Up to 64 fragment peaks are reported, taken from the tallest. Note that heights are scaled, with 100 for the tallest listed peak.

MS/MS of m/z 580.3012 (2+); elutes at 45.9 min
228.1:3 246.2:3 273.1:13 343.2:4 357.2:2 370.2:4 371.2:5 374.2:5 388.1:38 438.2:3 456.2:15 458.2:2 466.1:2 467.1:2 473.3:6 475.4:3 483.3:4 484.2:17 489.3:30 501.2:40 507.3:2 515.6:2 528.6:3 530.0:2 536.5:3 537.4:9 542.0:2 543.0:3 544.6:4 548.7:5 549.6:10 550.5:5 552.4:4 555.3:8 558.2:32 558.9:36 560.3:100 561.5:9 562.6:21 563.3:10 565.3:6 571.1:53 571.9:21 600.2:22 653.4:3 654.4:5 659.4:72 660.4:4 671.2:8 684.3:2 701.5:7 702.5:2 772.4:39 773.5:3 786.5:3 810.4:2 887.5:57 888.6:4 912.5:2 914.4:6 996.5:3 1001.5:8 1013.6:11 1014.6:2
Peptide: [+57.0215]-TNDLVADQVK
Estimated confidence: moderate
Neutral mass: 1158.588 Da
Fragment annotation:
228.1 3 y2-H2O
246.2 3 y2
273.1 13 b2
343.2 4 none
357.2 2 y3-NH3
370.2 4 b3-H2O
371.2 5 b3-NH3
374.2 5 y3
388.1 38 b3
438.2 3 none
456.2 15 none
458.2 2 none
466.1 2 none
467.1 2 none
473.3 6 a4
475.4 3 none
483.3 4 b4-H2O
484.2 17 b4-NH3
489.3 30 y4
501.2 40 b4
507.3 2 none
515.6 2 none
528.6 3 none
530.0 2 none
536.5 3 none
537.4 9 none
542.0 2 none
543.0 3 none
544.6 4 none
548.7 5 none
549.6 10 none
550.5 5 none
552.4 4 none
555.3 8 none
558.2 32 none
558.9 36 none
560.3 100 y5
561.5 9 none
562.6 21 none
563.3 10 none
565.3 6 none
571.1 53 prec-H2O(2+)
571.9 21 none
600.2 22 b5
653.4 3 none
654.4 5 none
659.4 72 y6
660.4 4 y6+i
671.2 8 none
684.3 2 none
701.5 7 none
702.5 2 none
772.4 39 y7
773.5 3 y7+i
786.5 3 b7
810.4 2 none
887.5 57 y8
888.6 4 y8+i
912.5 2 none
914.4 6 b8
996.5 3 b9-NH3
1001.5 8 y9
1013.6 11 b9
1014.6 2 b9+i

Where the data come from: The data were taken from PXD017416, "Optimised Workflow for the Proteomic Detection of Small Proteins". The sample is from Bacillus subtilis subsp. subtilis str. 168. Conditions of this sample: strain: 168 trp+; material: cells; extract: Lys-C digest; method: LTQ Orbitrap Elite, CID. Fragmentation was carried out by CID. Fragment m/z values are accurate only to about 0.5.